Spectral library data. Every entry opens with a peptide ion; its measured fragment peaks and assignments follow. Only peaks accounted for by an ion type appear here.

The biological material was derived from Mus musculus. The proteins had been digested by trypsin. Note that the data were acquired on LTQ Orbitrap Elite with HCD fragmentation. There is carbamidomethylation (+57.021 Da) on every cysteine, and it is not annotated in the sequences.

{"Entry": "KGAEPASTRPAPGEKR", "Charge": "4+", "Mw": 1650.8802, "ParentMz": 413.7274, "ions": [[129.066, 17, "int(GA)"], [169.097, 12, "b2-NH3"], [175.119, 28, "y1"], [240.134, 7, "b3-NH3"], [258.108, 5, "int(GAE)"], [293.669, 17, "y5^2"], [303.214, 37, "y2"], [323.170, 7, "int(PAPG)"], [345.189, 5, "int(STR)"], [368.194, 10, "b4-H2O"], [369.176, 21, "b4-NH3"], [386.203, 51, "b4"], [409.471, 25, "prec-NH3^4"], [409.721, 23, "prec-NH3^4 M+1"], [422.902, 44, "y12^3"], [449.743, 5, "b9^2"], [483.256, 7, "b5"], [489.278, 29, "y4"], [506.289, 16, "y9^2"], [513.279, 8, "int(PASTR)"], [525.272, 10, "b11-NH3^2"], [533.786, 25, "b11^2"], [541.293, 7, "y10-NH3^2"], [549.804, 100, "y10^2"], [576.314, 6, "y11-H2O^2"], [585.322, 59, "y11^2"], [624.845, 7, "y12-H2O^2"], [625.340, 8, "y12-NH3^2"], [633.849, 83, "y12^2"], [689.368, 9, "y13-H2O^2"], [698.370, 9, "y13^2"], [754.421, 15, "y7"]]}
Est. probability: 0.99

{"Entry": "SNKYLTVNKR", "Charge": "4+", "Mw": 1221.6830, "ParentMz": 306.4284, "ions": [[136.076, 47, "imm Y"], [173.129, 54, "int(TV-CO)"], [175.119, 44, "y1"], [201.124, 8, "int(TV)"], [209.132, 6, "y3^2"], [243.145, 10, "int(NK)"], [258.666, 14, "y4^2"], [300.185, 6, "y5-H2O^2"], [303.214, 19, "y2"], [309.190, 40, "y5^2"], [312.167, 6, "b3-H2O"], [313.150, 10, "b3-NH3"], [365.732, 10, "y6^2"], [400.230, 23, "y3-NH3"], [406.209, 6, "int(NKY)"], [417.257, 100, "y3"], [447.264, 6, "y7^2"], [475.228, 6, "b4-H2O"], [476.214, 7, "b4-NH3"], [493.241, 17, "b4"], [499.295, 6, "y4-NH3"], [516.327, 39, "y4"], [617.373, 35, "y5"], [730.457, 8, "y6"]]}
Est. probability: 0.99

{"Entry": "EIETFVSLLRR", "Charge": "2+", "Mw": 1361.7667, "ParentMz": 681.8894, "ions": [[120.081, 21, "imm F"], [175.119, 65, "y1"], [213.087, 11, "int(ET-H2O)"], [215.139, 74, "a2"], [225.123, 17, "b2-H2O"], [231.097, 7, "int(ET)"], [243.134, 21, "b2"], [354.167, 10, "b3-H2O"], [372.177, 11, "b3"], [427.277, 7, "y3-NH3"], [455.215, 15, "b4-H2O"], [496.306, 38, "y8^2"], [560.827, 26, "y9^2"], [602.285, 8, "b5-H2O"], [617.367, 38, "y10^2"], [627.393, 34, "y5-NH3"], [644.419, 14, "y5"], [672.884, 100, "prec-H2O^2"], [726.461, 24, "y6-NH3"], [743.487, 12, "y6"], [873.533, 20, "y7-NH3"], [890.553, 7, "y7"], [974.580, 16, "y8-NH3"], [991.603, 11, "y8"], [1103.613, 18, "y9-NH3"], [1120.647, 9, "y9"], [1188.666, 20, "b10"]]}
Est. probability: 0.99

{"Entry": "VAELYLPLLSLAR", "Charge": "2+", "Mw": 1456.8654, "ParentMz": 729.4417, "ions": [[136.075, 16, "imm Y"], [143.117, 12, "a2"], [171.112, 31, "b2"], [175.118, 8, "y1"], [201.086, 8, "int(AE)"], [215.139, 6, "int(EL-CO)"], [243.133, 8, "int(EL)"], [249.159, 6, "int(LY-CO)"], [277.153, 10, "int(LY)"], [300.154, 34, "b3"], [314.169, 14, "int(AEL)"], [385.244, 7, "y7^2"], [406.196, 6, "int(ELY)"], [413.237, 9, "b4"], [428.260, 5, "y4-H2O"], [446.270, 6, "y4"], [477.231, 7, "int(AELY)"], [548.305, 4, "a5"], [576.300, 5, "b5"], [769.489, 100, "y7"], [882.573, 35, "y8"], [1045.635, 42, "y9"], [1158.719, 11, "y10"], [1287.756, 5, "y11"]]}
Est. probability: 0.99